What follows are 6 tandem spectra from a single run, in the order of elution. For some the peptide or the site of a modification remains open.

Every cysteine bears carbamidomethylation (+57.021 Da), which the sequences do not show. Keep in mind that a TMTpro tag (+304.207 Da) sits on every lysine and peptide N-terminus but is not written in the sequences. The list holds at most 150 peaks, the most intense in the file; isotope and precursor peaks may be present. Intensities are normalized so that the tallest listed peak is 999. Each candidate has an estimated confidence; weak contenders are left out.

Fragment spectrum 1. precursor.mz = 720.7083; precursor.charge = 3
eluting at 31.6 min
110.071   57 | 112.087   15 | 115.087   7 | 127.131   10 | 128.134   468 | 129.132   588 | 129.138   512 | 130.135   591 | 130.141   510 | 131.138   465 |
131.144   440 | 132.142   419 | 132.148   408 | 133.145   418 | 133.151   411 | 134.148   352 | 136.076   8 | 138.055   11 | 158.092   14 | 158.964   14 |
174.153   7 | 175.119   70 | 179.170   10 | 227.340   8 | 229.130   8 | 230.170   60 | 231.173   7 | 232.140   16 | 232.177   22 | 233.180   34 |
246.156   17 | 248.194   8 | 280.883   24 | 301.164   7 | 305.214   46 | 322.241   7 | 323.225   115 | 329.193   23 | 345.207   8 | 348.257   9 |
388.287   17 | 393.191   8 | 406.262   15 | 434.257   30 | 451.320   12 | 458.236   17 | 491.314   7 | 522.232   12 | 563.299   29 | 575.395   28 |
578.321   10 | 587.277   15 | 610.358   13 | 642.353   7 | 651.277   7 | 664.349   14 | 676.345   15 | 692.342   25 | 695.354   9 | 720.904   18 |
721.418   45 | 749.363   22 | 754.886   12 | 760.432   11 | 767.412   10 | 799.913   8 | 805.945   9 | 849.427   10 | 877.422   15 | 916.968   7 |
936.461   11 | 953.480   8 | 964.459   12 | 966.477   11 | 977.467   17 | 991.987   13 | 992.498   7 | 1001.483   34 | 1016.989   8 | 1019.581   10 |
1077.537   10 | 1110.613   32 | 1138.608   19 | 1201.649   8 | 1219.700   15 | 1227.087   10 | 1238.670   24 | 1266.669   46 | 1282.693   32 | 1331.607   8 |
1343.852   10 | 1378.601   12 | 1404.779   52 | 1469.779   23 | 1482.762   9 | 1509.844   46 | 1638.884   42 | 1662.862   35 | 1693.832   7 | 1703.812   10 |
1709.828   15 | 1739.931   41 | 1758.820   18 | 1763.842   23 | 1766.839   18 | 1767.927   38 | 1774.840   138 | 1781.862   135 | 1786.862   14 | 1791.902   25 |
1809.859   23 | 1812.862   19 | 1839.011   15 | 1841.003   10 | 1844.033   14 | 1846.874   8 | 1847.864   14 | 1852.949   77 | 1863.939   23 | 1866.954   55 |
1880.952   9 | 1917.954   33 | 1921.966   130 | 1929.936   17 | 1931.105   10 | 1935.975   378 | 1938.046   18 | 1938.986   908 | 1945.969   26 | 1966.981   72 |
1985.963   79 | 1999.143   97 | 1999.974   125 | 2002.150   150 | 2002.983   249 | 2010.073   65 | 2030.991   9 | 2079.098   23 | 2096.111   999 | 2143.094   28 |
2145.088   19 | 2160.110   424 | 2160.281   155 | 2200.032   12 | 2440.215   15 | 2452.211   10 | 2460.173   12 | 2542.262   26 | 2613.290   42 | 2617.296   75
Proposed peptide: EEEGQSLKEEM[Oxidation]AR 0.90
Ions assigned: 112.087 [R-NH3 immonium], 127.131 [reporter ion], 128.134 [reporter ion], 129.132 [reporter ion], 129.138 [reporter ion], 130.135 [reporter ion], 130.141 [reporter ion], 131.138 [reporter ion], 131.144 [reporter ion], 132.142 [reporter ion], 132.148 [reporter ion], 133.145 [reporter ion], 133.151 [reporter ion], 134.148 [reporter ion], 158.092 [y1-NH3], 175.119 [y1], 229.130 [y2-NH3], 246.156 [y2], 305.214 [tag ion], 329.193 [y3-CH4SO], 393.191 [y3], 406.262 [a1], 434.257 [b1], 458.236 [y4-CH4SO], 522.232 [y4], 563.299 [b2], 587.277 [y5-CH4SO], 642.353 [y8²⁺], 651.277 [y5], 664.349 [a3], 692.342 [b3], 749.363 [b4], 849.427 [a5], 877.422 [b5], 936.461 [a6], 964.459 [b6], 1019.581 [y6-CH4SO], 1077.537 [b7], 1219.700 [y8-CH4SO], 1266.669 [y8-NH3], 1404.779 [y10-CH4SO], 1509.844 [b8], 1638.884 [b9], 1662.862 [y12-CH4SO], 1709.828 [y12-NH3], 1739.931 [a10], 1767.927 [b10], 2160.110 [precursor]

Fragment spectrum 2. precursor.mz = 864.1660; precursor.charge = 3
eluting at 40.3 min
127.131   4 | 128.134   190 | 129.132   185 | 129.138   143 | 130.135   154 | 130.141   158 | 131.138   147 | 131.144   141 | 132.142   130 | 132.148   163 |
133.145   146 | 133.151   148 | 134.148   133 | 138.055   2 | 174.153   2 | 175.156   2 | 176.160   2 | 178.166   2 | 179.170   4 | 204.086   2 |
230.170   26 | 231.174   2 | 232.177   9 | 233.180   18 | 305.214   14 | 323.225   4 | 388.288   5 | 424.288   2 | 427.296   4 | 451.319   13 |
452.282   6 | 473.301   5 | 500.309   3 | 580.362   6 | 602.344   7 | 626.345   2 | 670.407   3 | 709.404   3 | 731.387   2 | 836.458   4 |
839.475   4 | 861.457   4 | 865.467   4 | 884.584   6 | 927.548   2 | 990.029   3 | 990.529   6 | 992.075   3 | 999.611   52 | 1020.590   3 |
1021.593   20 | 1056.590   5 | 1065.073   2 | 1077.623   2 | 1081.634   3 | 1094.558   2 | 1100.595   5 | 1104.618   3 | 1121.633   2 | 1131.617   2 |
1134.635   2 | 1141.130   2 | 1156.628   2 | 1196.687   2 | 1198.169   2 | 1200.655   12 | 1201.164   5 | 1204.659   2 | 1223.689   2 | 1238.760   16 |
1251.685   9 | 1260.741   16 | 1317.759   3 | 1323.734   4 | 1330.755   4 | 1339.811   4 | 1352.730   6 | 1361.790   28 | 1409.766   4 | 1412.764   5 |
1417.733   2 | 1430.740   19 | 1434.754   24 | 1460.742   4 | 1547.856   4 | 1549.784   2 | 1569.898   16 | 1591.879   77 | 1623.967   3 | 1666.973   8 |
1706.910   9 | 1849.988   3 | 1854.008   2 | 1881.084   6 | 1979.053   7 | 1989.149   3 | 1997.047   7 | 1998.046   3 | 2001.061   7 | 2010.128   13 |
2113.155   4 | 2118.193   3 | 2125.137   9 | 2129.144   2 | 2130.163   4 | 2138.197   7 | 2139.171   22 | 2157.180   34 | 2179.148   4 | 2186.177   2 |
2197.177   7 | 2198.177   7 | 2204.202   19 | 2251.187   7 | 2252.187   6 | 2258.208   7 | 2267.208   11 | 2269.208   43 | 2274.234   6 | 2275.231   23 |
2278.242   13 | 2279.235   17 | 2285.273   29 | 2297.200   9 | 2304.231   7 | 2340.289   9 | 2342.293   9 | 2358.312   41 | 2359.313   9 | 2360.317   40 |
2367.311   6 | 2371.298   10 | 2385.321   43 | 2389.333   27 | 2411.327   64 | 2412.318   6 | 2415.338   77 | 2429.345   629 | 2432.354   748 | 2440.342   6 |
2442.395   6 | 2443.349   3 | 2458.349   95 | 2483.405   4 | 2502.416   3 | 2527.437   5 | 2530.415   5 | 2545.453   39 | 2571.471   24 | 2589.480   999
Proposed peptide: FKDTETPKEEK with a sodium ion in place of a proton (+21.982 Da); the site is not settled 0.40
Ions assigned: 127.131 [reporter ion], 128.134 [reporter ion], 129.132 [reporter ion], 129.138 [reporter ion], 130.135 [reporter ion], 130.141 [reporter ion], 131.138 [reporter ion], 131.144 [reporter ion], 132.142 [reporter ion], 132.148 [reporter ion], 133.145 [reporter ion], 133.151 [reporter ion], 134.148 [reporter ion], 305.214 [tag ion], 424.288 [a1], 451.319 [y1], 452.282 [b1], 500.309 [b3²⁺], 580.362 [y2], 626.345 [b5²⁺], 670.407 [y6²⁺], 709.404 [y3], 884.584 [b2], 999.611 [b3], 1223.689 [a5], 1238.760 [y5], 1251.685 [b5], 1339.811 [y6], 1352.730 [b6], 1591.879 [y8], 1706.910 [y9]

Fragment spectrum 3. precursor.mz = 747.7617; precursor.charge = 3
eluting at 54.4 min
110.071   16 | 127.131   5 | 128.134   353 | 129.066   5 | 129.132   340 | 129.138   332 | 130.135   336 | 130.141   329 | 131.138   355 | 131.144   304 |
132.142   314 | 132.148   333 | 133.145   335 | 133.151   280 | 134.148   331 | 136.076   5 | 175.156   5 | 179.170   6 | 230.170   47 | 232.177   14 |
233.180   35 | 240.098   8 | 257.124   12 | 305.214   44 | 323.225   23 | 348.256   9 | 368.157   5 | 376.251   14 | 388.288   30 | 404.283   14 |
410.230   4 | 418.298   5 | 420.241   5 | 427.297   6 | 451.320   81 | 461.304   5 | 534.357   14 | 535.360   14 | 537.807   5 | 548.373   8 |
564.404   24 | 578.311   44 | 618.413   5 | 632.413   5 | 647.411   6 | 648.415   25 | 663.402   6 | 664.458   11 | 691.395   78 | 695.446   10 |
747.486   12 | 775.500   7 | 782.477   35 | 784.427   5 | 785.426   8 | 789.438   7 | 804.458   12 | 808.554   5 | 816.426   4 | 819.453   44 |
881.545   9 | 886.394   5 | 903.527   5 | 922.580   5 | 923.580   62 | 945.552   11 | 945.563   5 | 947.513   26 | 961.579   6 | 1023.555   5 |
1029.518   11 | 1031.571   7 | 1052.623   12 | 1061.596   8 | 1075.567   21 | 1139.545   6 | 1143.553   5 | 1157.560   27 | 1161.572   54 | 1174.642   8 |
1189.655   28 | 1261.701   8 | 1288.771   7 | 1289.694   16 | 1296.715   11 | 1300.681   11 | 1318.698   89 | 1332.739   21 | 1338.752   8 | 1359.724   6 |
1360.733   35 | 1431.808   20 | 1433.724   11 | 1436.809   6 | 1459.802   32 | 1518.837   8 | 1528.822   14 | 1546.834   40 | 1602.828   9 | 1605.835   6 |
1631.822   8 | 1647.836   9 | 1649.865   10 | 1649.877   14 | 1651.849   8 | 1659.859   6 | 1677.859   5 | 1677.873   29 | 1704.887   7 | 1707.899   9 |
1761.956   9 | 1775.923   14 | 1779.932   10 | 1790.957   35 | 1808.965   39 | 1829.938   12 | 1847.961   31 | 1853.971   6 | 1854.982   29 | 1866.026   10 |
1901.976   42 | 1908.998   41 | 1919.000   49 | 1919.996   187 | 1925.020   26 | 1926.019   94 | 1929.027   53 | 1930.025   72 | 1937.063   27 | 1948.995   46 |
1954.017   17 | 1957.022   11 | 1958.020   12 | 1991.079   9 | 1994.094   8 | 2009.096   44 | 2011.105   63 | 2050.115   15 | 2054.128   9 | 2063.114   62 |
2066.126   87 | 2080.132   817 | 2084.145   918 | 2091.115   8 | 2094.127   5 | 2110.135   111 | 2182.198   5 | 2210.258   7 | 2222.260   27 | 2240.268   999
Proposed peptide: not identified

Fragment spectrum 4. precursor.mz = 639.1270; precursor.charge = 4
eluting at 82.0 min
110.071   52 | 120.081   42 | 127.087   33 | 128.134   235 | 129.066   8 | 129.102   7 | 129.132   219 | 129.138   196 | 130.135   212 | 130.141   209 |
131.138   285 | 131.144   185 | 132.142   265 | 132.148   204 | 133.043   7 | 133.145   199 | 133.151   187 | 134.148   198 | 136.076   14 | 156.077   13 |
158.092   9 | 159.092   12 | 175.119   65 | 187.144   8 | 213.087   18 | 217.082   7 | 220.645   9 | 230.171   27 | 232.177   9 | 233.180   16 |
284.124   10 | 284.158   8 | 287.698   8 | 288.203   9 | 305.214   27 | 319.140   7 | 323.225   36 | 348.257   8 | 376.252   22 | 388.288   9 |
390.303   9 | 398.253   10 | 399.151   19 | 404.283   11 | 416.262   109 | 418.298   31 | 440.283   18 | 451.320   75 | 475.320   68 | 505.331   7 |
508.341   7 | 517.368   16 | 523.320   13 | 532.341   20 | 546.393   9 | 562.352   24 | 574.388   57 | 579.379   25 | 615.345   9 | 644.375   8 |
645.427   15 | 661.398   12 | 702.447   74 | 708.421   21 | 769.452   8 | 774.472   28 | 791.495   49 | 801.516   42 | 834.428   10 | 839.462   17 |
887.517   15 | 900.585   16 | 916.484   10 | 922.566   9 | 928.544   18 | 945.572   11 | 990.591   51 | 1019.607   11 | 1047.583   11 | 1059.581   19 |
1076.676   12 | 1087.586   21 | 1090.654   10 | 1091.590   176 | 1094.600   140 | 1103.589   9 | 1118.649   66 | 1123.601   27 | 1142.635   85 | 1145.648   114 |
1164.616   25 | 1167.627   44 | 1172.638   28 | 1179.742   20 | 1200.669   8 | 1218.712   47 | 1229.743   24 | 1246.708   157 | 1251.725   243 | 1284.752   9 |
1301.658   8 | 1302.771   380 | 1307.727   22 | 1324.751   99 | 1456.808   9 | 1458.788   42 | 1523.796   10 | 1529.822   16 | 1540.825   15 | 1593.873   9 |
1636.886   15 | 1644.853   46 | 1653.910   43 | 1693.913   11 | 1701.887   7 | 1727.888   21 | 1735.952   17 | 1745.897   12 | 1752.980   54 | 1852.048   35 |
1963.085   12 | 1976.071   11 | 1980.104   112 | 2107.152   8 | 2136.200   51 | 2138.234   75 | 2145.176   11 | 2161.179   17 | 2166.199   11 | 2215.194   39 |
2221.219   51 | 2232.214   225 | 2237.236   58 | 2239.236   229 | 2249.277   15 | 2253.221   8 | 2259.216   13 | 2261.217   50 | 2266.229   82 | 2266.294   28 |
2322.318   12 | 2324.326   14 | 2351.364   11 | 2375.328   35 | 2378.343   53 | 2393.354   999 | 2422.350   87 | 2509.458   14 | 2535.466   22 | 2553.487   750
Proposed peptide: LGVQVVITDPEKLDQIR and a sodium ion in place of a proton (+21.982 Da), position not fixed by the fragments 0.90
Ions assigned: 128.134 [reporter ion], 129.132 [reporter ion], 129.138 [reporter ion], 130.135 [reporter ion], 130.141 [reporter ion], 131.138 [reporter ion], 131.144 [reporter ion], 132.142 [reporter ion], 132.148 [reporter ion], 133.145 [reporter ion], 133.151 [reporter ion], 134.148 [reporter ion], 158.092 [y1-NH3], 175.119 [y1], 288.203 [y2], 305.214 [tag ion], 390.303 [a1], 398.253 [y3-H2O], 416.262 [y3], 418.298 [b1], 475.320 [b2], 546.393 [a3], 574.388 [b3], 644.375 [y5], 702.447 [b4], 801.516 [b5], 887.517 [int. PEKLD], 900.585 [b6], 1076.676 [y6], 1251.725 [b9], 1284.752 [y8-H2O], 1302.771 [y8], 1523.796 [y10-NH3], 1540.825 [y10], 1636.886 [y11-NH3], 1653.910 [y11], 1735.952 [y12-NH3], 1752.980 [y12], 1852.048 [y13], 1963.085 [y14-NH3], 1980.104 [y14], 2136.200 [y16], 2138.234 [b14], 2249.277 [b15-NH3], 2266.294 [b15], 2553.487 [precursor]

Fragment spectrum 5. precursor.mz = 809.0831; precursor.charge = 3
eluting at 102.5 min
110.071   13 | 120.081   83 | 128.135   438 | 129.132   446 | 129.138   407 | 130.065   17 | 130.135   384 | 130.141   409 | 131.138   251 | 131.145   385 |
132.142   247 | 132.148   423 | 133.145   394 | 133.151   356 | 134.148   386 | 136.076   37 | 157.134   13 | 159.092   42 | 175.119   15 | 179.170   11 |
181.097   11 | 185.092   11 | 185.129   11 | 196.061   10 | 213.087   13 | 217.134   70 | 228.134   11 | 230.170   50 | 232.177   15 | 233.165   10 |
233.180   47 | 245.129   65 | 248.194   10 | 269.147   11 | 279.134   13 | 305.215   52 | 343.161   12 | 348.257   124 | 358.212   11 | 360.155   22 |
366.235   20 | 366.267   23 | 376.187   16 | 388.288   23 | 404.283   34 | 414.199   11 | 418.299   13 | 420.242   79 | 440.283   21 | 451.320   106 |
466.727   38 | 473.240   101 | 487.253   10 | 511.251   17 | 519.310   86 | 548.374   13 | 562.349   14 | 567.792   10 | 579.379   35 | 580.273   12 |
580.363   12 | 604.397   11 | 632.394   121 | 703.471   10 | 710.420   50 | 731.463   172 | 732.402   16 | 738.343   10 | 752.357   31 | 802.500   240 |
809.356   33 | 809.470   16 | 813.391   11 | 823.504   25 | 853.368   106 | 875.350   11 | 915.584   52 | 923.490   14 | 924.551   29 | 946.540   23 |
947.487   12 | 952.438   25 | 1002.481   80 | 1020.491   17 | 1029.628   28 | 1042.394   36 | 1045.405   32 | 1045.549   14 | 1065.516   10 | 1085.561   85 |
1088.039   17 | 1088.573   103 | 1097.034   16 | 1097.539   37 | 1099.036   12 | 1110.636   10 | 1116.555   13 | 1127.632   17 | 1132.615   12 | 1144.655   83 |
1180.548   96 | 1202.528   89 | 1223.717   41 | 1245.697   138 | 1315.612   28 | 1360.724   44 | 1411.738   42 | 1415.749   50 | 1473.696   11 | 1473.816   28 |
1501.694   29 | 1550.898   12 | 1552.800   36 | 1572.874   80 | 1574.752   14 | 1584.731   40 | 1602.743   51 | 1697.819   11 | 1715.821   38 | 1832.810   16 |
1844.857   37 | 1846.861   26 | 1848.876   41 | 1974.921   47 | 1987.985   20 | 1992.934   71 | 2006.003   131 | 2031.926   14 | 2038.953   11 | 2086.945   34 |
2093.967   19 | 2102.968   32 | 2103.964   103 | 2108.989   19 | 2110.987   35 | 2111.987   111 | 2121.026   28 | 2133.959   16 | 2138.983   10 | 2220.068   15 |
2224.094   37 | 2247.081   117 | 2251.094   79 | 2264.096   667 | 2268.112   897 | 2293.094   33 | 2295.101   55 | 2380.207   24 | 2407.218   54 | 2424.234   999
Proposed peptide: DCGTDVLDLWTLMQK with a sodium ion in place of a proton (+21.982 Da) (unlocalised) 0.90
Ions assigned: 128.135 [reporter ion], 129.132 [reporter ion], 129.138 [reporter ion], 130.135 [reporter ion], 130.141 [reporter ion], 131.138 [reporter ion], 131.145 [reporter ion], 132.142 [reporter ion], 132.148 [reporter ion], 133.145 [reporter ion], 133.151 [reporter ion], 134.148 [reporter ion], 159.092 [W immonium], 305.215 [tag ion], 420.242 [b1], 451.320 [y1], 562.349 [y2-NH3], 579.379 [y2], 580.273 [b2], 710.420 [y3], 738.343 [b4], 823.504 [y4], 853.368 [b5], 923.490 [y13²⁺], 924.551 [y5], 952.438 [b6], 1065.516 [b7], 1110.636 [y6], 1202.528 [b8], 1223.717 [y7], 1315.612 [b9], 1360.724 [y8], 1473.696 [a10], 1473.816 [y9], 1501.694 [b10], 1572.874 [y10], 1574.752 [a11], 1584.731 [b11-H2O], 1602.743 [b11], 1697.819 [b12-H2O], 1715.821 [b12], 1846.861 [b13], 1974.921 [b14], 1987.985 [y14-H2O], 2006.003 [y14]

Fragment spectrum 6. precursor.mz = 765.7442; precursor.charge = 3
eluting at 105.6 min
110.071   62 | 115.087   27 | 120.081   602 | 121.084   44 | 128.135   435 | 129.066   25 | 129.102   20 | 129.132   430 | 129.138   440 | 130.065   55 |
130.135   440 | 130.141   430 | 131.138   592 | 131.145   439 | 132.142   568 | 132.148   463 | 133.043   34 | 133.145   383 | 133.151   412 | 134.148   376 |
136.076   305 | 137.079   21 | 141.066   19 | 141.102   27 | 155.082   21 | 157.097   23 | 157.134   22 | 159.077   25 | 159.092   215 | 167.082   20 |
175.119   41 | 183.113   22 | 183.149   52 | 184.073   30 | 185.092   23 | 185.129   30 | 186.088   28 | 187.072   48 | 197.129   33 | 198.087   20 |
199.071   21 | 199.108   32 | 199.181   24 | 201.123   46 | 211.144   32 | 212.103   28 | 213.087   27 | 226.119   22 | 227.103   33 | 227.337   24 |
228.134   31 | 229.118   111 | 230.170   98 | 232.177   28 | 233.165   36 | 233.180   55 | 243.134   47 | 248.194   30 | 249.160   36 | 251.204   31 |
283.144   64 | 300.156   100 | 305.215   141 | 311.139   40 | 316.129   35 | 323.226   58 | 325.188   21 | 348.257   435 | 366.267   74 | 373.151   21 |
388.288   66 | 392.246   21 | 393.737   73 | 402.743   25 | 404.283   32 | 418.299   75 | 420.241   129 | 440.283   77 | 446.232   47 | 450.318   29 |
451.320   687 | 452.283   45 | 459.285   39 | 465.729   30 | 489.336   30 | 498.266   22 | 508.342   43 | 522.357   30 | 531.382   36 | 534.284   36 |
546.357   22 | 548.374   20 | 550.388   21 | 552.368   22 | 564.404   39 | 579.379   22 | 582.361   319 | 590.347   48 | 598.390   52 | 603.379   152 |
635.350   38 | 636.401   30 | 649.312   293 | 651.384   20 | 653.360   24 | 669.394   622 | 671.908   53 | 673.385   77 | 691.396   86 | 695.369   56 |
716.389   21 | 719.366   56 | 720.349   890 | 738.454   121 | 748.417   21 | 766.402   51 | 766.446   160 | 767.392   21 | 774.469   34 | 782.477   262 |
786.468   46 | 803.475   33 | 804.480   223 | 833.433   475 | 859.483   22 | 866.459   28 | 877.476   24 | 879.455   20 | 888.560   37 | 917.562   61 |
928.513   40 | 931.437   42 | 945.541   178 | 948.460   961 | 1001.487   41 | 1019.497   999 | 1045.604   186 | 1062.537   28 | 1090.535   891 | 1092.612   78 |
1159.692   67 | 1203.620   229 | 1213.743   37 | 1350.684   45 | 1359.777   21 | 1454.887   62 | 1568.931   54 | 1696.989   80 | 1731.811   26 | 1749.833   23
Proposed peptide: N[Deamidated]NDALDAALFYLSMK 0.98
Ions assigned: 120.081 [F immonium], 121.084 [F immonium M+1], 128.135 [reporter ion], 129.132 [reporter ion], 129.138 [reporter ion], 130.135 [reporter ion], 130.141 [reporter ion], 131.138 [reporter ion], 131.145 [reporter ion], 132.142 [reporter ion], 132.148 [reporter ion], 133.145 [reporter ion], 133.151 [reporter ion], 134.148 [reporter ion], 136.076 [Y immonium], 137.079 [Y immonium M+1], 157.134 [int. AL-CO], 159.077 [int. DA-CO], 183.113 [int. LS-H2O], 185.129 [int. AL], 187.072 [int. DA], 201.123 [int. LS], 229.118 [int. LD], 283.144 [int. FY-CO], 300.156 [int. DAL], 305.215 [tag ion], 311.139 [int. FY], 392.246 [a1], 420.241 [b1], 451.320 [y1], 534.284 [b2], 582.361 [y2], 649.312 [b3], 651.384 [y3-H2O], 669.394 [y3], 720.349 [b4], 782.477 [y4], 833.433 [b5], 928.513 [y5-NH3], 931.437 [b6-NH3], 945.541 [y5], 948.460 [b6], 1001.487 [b7-H2O], 1019.497 [b7], 1062.537 [a8], 1090.535 [b8], 1092.612 [y6], 1203.620 [b9], 1350.684 [b10]

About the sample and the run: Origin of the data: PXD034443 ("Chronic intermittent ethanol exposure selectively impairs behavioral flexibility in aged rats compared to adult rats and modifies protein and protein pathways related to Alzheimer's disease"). The sample comes from Rattus norvegicus. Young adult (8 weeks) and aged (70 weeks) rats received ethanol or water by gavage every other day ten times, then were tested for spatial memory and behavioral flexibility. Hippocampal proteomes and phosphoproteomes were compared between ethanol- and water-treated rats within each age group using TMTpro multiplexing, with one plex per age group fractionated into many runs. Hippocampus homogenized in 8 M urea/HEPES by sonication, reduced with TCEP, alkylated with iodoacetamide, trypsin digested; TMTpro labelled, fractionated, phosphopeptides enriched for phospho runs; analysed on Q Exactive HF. Recorded for this sample: material: hippocampus; time: aged (70 weeks old at start); tmt mix: ethanol gavage and water gavage rats; fraction: 8. The protease used was trypsin. Recorded on Q Exactive HF.